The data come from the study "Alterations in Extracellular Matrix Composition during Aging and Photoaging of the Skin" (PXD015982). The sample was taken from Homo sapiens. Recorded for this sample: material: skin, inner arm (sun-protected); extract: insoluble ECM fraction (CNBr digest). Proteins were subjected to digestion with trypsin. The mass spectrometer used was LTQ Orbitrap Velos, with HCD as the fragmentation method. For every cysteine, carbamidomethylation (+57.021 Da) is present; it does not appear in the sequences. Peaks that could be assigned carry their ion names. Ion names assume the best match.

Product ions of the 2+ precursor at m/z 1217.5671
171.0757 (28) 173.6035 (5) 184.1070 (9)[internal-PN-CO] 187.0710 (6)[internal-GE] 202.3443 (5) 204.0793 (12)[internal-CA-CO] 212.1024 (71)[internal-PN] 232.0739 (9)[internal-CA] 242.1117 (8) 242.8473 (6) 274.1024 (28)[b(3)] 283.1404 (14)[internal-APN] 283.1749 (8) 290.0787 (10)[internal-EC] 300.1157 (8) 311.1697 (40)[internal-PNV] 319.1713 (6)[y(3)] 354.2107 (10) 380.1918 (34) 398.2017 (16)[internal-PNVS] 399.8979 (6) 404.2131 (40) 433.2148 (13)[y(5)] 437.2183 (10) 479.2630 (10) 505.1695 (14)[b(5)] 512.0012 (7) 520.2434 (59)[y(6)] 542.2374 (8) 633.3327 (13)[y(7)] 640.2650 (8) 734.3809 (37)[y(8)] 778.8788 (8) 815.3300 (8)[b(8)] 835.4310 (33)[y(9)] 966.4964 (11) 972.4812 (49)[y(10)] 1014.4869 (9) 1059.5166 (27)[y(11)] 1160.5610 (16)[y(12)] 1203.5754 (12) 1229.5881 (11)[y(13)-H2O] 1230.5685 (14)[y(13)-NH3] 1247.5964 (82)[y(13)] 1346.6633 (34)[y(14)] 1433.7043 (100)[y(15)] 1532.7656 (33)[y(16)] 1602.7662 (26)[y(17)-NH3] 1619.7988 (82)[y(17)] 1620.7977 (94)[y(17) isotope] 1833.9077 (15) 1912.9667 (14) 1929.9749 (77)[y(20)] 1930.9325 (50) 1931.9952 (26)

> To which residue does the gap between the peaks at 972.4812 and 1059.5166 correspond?
The step is 87.0354; serine (S) has residue mass 87.0320 and matches it.

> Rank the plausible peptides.
SGECAPNVSVSVSTSHTTISGGGSR, 0.99

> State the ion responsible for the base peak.
m/z 1433.7043 corresponds to y(15), i.e. the last 15 residues (SVSTSHTTISGGGSR), charge 1+.